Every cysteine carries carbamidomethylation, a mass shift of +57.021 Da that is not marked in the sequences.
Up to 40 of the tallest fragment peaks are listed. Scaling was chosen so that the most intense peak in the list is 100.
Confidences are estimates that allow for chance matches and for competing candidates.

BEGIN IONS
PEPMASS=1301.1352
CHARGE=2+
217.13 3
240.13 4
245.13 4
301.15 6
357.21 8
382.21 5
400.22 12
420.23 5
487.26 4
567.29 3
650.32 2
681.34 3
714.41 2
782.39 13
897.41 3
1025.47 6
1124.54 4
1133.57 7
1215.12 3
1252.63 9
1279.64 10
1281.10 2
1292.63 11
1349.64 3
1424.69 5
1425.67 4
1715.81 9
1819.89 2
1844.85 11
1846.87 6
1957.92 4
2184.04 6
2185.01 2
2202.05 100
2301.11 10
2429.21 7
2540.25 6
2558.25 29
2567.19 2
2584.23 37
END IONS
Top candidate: (carb)-EKVPFIEYQGDKVQDTNFCIK, 0.90
Calculated monoisotopic mass: 2600.2581 Da; Intensity explained: 69%; From protein: Failed axon connections homolog (NEMVEDRAFT_v1g98829, A7RZI7)
Peak identities: y18 at 2202.05; y6 at 782.39; b3 at 400.22; p-NH3++ at 1292.63; y15 at 1844.85; y19 at 2301.11; y10 at 1252.63; y14 at 1715.81; y20 at 2429.21; y8 at 1025.47; y18-H2O at 2184.04; b2 at 301.15; y3 at 420.23; y12 at 1424.69; b3-H2O at 382.21; y9 at 1124.54; internal-PF at 245.13; internal-PFIE at 487.26; y16 at 1957.92; y4 at 567.29; y7 at 897.41; b11 at 1349.64; internal-PF-CO at 217.13; y20++ at 1215.12; y5 at 681.34; y18-NH3 at 2185.01; internal-PFIEY at 650.32; b15 at 1819.89

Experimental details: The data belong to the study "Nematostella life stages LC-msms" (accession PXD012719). Sample source (organism): Nematostella vectensis. Proteolysis: trypsin. Note that the instrument was Q Exactive. Multiply charged fragments may be listed at their singly charged m/z, since the data were charge-deconvoluted.